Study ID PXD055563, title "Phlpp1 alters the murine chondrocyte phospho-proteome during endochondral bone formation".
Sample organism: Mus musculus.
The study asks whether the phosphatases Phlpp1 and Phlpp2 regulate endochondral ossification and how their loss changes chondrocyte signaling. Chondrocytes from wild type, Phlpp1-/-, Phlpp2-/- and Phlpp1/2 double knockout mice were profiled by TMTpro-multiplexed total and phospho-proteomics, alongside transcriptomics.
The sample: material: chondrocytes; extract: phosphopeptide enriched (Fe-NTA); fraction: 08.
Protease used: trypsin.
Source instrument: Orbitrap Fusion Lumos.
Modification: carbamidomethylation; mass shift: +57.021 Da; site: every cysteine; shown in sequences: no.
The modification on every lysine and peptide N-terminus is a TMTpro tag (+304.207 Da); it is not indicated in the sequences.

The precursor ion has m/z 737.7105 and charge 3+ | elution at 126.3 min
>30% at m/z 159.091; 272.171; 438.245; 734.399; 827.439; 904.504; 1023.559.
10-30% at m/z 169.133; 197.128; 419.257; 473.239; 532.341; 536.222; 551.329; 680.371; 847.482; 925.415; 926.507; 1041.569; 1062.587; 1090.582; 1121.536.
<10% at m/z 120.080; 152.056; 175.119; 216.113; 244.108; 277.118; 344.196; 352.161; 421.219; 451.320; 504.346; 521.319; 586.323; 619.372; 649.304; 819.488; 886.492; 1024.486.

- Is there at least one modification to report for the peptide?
  Yes, this peptide carries phosphorylation on S14.

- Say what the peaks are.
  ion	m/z
y1	175.119
y2	272.171
y4	536.222
y5	649.304
y7	925.415
y8	1024.486
y9	1121.536
b1	419.257
b2	532.341
b3	619.372
b4	734.399
b5	847.482
b6	904.504
b7	1090.582
y4-H3PO4	438.245
y5-H3PO4	551.329
y6-H3PO4	680.371
y7-H3PO4	827.439
y8-H3PO4	926.507
y9-H3PO4	1023.559
b6-H2O	886.492
a2	504.346
a5	819.488
a7	1062.587
int PV-CO	169.133
int PV	197.128
int GW-CO	216.113
int GW	244.108
int FE	277.118
int PVF	344.196
int PVFE	473.239
int PVFEI	586.323
imm(F)	120.080
imm(W)	159.091

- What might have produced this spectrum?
  NLSDIGWPVFEIPS[Phospho]PR
Posterior probability: 99%

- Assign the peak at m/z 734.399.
  At m/z 734.399: b4, corresponding to the first 4 residues (NLSD), charge 1+.

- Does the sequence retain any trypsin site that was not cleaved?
  None present.

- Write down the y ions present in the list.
  y1, y2, y4, y5, y7, y8 and y9.

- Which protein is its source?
  Mitogen-activated protein kinase kinase kinase 4 (Map3k4, O08648), residues 411 to 426 (shared; other genes: 1).